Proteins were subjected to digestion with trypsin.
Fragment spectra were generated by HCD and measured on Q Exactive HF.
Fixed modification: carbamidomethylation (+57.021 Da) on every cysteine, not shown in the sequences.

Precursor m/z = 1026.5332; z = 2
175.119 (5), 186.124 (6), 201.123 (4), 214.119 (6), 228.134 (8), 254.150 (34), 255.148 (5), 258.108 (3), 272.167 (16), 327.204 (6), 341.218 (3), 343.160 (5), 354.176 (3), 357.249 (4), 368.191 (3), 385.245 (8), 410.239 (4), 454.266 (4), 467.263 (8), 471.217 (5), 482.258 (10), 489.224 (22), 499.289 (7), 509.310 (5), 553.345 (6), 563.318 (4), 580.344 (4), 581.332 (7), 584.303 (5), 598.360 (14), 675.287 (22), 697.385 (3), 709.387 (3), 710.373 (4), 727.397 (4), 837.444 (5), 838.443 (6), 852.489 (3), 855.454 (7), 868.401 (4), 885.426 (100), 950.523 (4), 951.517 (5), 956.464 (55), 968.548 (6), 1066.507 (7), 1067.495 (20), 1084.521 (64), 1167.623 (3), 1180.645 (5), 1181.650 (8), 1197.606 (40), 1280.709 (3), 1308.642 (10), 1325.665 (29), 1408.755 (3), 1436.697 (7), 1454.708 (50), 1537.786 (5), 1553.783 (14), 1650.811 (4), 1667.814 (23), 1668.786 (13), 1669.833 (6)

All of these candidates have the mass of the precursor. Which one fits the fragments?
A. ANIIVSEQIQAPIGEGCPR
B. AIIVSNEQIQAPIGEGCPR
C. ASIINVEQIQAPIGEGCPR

Candidate C. Number of matched b and y ions: 15 for A, 15 for B and 17 for C.

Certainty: high, 99%
Assigned peaks:
| m/z | ion |
|---|---|
| 175.119 | y1 |
| 186.124 | internal-NV-CO |
| 201.123 | internal-SI |
| 214.119 | internal-NV |
| 228.134 | internal-IN |
| 254.150 | b3-H2O |
| 255.148 | y2-NH3 |
| 258.108 | internal-EQ |
| 327.204 | internal-INV |
| 341.218 | internal-IIN |
| 343.160 | internal-NVE |
| 357.249 | a4 |
| 385.245 | b4 |
| 410.239 | internal-IQAP |
| 471.217 | y4-H2O |
| 482.258 | b5-NH3 |
| 489.224 | y4 |
| 499.289 | b5 |
| 580.344 | b6-H2O |
| 581.332 | b6-NH3 |
| 598.360 | b6 |
| 675.287 | y6 |
| 709.387 | b7-H2O |
| 710.373 | b7-NH3 |
| 727.397 | b7 |
| 837.444 | b8-H2O |
| 855.454 | b8 |
| 868.401 | y8-NH3 |
| 885.426 | y8 |
| 950.523 | b9-H2O |
| 951.517 | b9-NH3 |
| 956.464 | y9 |
| 968.548 | b9 |
| 1066.507 | y10-H2O |
| 1067.495 | y10-NH3 |
| 1084.521 | y10 |
| 1197.606 | y11 |
| 1308.642 | y12-NH3 |
| 1325.665 | y12 |
| 1436.697 | y13-H2O |
| 1454.708 | y13 |
| 1553.783 | y14 |
| 1667.814 | y15 |